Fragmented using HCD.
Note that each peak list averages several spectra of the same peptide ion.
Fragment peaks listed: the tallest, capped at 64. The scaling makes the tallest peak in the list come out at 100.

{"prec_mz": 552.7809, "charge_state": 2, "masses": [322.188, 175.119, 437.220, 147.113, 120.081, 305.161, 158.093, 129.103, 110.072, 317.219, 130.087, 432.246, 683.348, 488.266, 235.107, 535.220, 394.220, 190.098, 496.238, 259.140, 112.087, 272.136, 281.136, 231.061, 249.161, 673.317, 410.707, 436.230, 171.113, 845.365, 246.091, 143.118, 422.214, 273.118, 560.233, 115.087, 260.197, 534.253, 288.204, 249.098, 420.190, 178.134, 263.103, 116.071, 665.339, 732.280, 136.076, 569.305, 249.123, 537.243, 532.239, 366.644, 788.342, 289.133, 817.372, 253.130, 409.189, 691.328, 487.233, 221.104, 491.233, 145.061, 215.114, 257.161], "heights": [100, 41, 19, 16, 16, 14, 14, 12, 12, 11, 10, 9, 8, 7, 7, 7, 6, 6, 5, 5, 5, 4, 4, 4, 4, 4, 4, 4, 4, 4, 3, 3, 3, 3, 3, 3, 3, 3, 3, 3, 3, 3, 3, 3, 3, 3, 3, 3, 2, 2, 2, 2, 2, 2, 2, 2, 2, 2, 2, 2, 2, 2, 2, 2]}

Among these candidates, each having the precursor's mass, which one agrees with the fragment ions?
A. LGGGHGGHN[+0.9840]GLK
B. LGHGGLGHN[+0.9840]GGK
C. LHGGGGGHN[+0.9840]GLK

A fits best. The matched b and y ions number 13 for A, 5 for B and 11 for C.

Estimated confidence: 99%
Annotation: 110.07 [imm H], 129.10 [y1-H2O], 130.09 [y1-NH3], 143.12 [a2], 147.11 [y1], 171.11 [b2], 260.20 [y2], 317.22 [y3], 394.22 [a5], 410.71 [y8++], 422.21 [b5], 432.25 [y4], 496.24 [y11++], 569.31 [y5], 673.32 [b8], 683.35 [y7], 788.34 [b9], 817.37 [a10], 845.37 [b10]